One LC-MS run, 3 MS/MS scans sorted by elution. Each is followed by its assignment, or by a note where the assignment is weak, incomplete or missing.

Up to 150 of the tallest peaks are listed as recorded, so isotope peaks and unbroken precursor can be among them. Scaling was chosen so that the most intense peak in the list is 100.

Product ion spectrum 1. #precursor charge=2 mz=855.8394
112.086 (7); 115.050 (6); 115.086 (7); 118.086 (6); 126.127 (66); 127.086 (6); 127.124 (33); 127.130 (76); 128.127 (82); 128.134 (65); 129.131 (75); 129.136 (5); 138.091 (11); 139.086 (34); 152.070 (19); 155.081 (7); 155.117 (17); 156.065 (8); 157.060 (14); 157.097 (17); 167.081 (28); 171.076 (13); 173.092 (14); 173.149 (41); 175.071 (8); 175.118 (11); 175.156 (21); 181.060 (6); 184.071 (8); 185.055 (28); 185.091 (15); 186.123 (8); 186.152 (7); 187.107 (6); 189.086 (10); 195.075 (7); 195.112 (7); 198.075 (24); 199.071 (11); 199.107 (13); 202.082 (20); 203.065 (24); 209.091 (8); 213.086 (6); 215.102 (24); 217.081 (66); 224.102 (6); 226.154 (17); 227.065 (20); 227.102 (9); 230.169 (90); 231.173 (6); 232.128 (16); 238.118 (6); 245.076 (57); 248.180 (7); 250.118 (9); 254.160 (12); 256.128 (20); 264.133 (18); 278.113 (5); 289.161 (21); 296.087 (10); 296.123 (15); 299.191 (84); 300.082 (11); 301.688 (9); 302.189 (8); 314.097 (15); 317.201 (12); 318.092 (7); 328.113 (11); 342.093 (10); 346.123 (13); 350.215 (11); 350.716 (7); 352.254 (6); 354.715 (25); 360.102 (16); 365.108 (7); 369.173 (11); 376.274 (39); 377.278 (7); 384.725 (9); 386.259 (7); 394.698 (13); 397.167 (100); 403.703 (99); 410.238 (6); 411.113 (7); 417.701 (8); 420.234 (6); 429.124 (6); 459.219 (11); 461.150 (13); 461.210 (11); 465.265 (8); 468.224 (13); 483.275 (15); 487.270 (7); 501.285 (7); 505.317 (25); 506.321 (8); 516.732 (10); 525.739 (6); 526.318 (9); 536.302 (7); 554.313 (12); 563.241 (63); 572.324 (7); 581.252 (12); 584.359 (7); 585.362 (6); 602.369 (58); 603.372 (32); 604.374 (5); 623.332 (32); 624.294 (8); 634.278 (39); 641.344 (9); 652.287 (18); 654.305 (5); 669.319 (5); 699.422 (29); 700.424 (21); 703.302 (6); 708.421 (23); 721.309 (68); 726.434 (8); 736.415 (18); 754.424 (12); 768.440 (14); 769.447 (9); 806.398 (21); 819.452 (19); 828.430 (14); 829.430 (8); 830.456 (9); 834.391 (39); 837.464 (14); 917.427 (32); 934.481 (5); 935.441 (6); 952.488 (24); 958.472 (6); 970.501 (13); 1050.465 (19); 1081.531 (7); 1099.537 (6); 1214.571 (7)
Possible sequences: {"[+229.1629]-S[+79.9663]PSASITDEDS[+79.9663]NV": "50%", "[+229.1629]-S[+79.9663]PSAS[+79.9663]ITDEDSNV": "35%", "[+229.1629]-S[+79.9663]PSASIT[+79.9663]DEDSNV": "10%"}
The site of the modification is ambiguous.
Fragment matches (top candidate):
ion	m/z
y1	118.086
reporter ion	126.127
reporter ion	127.124
reporter ion	127.130
reporter ion	128.127
reporter ion	128.134
reporter ion	129.131
reporter ion	129.136
y2-NH3	215.102
whole tag	230.169
whole tag 13C	231.173
y2	232.128
int(PSA-H2O)	238.118
int(PSA)	256.128
int(TDE-H2O)	328.113
int(DED-H2O)	342.093
int(TDE)	346.123
int(DED)	360.102
a1	369.173
b1	397.167
int(TDED)	461.150
b3-H3PO4	483.275
b4-H3PO4	554.313
b3-H2O	563.241
b3	581.252
a4	624.294
b4-H2O	634.278
b5-H3PO4	641.344
b4	652.287
b5-H2O	721.309
b6-H3PO4	754.424
b6-H2O	834.391
b7-H2O	935.441
b8-H3PO4	970.501
b8-H2O	1050.465
b9-H3PO4	1099.537
b10-H3PO4	1214.571

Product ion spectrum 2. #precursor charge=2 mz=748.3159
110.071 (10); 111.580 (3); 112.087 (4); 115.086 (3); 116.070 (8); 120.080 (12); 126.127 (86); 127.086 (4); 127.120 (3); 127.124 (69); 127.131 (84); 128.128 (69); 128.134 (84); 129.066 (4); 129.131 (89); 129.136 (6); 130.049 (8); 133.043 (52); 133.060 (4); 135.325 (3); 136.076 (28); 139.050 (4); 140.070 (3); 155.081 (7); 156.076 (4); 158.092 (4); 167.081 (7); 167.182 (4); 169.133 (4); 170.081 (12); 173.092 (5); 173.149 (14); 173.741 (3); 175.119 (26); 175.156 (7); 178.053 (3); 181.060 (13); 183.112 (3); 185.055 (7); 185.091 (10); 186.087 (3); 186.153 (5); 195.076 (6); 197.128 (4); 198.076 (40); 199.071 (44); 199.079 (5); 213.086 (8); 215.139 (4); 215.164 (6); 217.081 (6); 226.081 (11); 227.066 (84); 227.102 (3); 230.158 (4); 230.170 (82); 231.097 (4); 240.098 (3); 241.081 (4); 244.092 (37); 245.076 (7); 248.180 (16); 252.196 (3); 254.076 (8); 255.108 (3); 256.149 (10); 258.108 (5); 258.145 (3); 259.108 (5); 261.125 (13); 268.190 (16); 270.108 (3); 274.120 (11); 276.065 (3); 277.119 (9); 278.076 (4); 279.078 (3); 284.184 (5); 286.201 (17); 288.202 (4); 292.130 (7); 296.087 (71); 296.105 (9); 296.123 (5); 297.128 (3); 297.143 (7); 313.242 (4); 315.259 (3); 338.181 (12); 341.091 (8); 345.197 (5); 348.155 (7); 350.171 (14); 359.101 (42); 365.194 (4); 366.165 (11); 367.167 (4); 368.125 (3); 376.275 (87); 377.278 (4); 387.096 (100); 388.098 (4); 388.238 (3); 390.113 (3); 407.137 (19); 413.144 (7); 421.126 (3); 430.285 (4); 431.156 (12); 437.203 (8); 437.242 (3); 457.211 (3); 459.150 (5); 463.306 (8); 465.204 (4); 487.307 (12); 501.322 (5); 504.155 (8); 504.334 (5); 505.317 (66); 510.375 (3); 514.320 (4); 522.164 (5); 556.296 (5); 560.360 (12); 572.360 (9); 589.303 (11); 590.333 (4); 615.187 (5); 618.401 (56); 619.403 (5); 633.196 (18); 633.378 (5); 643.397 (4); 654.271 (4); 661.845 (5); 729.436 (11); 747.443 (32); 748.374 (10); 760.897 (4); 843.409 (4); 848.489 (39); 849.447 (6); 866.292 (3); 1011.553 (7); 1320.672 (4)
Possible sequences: {"[+42.0106]-S[+79.9663]DC[+57.0215]YTELEK[+229.1629]": "98%"}
Explained intensity: 52%
Bond coverage: 5 of 8
Fragment matches:
ion	m/z
reporter ion	126.127
reporter ion	127.120
reporter ion	127.124
reporter ion	127.131
reporter ion	128.128
reporter ion	128.134
reporter ion	129.131
reporter ion	129.136
C(cam) immonium	133.043
Y immonium	136.076
b2-H3PO4	227.066
whole tag	230.170
y1	376.275
y1 13C	377.278
b3-H3PO4	387.096
b3-H3PO4 13C	388.098
y2-H2O	487.307
y2	505.317
y3	618.401
y3 13C	619.403
y4-H2O	729.436
y5	848.489
y6	1011.553

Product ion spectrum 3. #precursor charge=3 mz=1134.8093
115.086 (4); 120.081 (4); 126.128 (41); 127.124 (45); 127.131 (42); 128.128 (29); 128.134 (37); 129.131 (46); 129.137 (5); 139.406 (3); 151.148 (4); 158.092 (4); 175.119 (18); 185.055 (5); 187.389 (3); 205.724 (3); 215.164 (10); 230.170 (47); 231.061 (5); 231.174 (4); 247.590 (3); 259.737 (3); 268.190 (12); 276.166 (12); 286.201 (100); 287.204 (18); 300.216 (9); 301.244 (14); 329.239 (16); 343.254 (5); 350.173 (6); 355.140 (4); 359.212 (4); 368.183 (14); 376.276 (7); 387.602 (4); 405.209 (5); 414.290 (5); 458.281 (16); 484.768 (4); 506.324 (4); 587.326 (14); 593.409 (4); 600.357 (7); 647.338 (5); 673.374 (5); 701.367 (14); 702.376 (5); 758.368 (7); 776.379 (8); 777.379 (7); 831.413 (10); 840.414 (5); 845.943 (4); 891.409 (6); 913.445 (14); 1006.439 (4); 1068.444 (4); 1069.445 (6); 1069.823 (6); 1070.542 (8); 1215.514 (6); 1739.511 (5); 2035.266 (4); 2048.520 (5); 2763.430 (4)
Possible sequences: {"[+229.1629]-VEENPDADS[+79.9663]DFDAK[+229.1629]SS[+79.9663]ADDEIEETR": "50%", "[+229.1629]-VEENPDADS[+79.9663]DFDAK[+229.1629]S[+79.9663]SADDEIEETR": "50%"}
The site of the modification is ambiguous.
Fragment matches (top candidate):
ion	m/z
F immonium	120.081
reporter ion	126.128
reporter ion	127.124
reporter ion	127.131
reporter ion	128.128
reporter ion	128.134
reporter ion	129.131
reporter ion	129.137
y1-NH3	158.092
y1	175.119
whole tag	230.170
whole tag 13C	231.174
y2	276.166
a1	301.244
b1	329.239
y3	405.209
b2	458.281
b3	587.326
y5	647.338
a4	673.374
b4	701.367
b4 13C	702.376
y6-H2O	758.368
y6	776.379
y6 13C	777.379
y13-H3PO4++	831.413
y7	891.409
b6	913.445
y8	1006.439

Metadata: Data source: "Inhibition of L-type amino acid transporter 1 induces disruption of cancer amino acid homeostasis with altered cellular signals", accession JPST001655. Sample: Homo sapiens. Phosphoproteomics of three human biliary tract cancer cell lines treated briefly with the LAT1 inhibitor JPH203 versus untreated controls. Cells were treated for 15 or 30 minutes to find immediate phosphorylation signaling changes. Sample conditions: material: biliary tract cancer cells; strain: KKU-100; time: 15 min; extract: Fe(III)-IMAC phosphopeptide enrichment. The proteins were cleaved with trypsin. What were the spectra measured on? Q Exactive.